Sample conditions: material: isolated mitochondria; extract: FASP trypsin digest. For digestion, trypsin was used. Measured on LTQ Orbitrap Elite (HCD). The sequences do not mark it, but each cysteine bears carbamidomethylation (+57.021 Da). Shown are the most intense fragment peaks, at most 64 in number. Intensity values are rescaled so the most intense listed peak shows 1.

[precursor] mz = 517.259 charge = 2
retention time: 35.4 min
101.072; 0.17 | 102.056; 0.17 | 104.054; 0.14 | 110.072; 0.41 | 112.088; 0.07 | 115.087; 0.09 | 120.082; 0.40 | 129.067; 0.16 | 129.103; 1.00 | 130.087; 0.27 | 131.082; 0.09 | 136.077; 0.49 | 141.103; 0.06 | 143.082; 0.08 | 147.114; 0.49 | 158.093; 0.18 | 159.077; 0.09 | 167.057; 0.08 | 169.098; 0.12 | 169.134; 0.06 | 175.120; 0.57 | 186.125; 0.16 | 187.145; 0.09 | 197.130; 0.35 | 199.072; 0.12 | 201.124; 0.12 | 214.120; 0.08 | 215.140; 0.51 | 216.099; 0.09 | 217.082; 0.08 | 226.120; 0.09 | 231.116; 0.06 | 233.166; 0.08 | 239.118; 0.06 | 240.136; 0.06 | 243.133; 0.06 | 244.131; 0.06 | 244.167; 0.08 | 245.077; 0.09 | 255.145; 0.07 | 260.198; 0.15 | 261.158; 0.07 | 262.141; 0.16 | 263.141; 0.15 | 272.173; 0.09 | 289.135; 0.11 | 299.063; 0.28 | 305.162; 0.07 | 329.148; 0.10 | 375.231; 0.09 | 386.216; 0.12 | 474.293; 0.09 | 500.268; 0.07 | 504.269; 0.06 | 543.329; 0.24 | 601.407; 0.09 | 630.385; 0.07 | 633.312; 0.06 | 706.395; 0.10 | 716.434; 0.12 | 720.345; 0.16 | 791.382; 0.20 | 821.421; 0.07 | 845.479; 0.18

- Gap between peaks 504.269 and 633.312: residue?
  The residue matching the gap of 129.043 is glutamate (E), residue mass 129.043.

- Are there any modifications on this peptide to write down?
  No, nothing to report.

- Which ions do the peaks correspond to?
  [(129.103, "y1-H2O"), (215.140, "a2"), (147.114, "y1"), (130.087, "y1-NH3"), (791.382, "y7"), (102.056, "a1"), (720.345, "y6"), (260.198, "y2"), (633.312, "y5"), (243.133, "b2"), (504.269, "y4")]

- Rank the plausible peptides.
  EIASEDEIK 0.99

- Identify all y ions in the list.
  y1, y2, y4, y5, y6 and y7.

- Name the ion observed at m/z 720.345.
  Peak m/z 720.345 -> y6: the last 6 residues (SEDEIK), charge 1+.

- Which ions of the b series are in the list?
  b2.

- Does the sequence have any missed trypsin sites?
  Zero.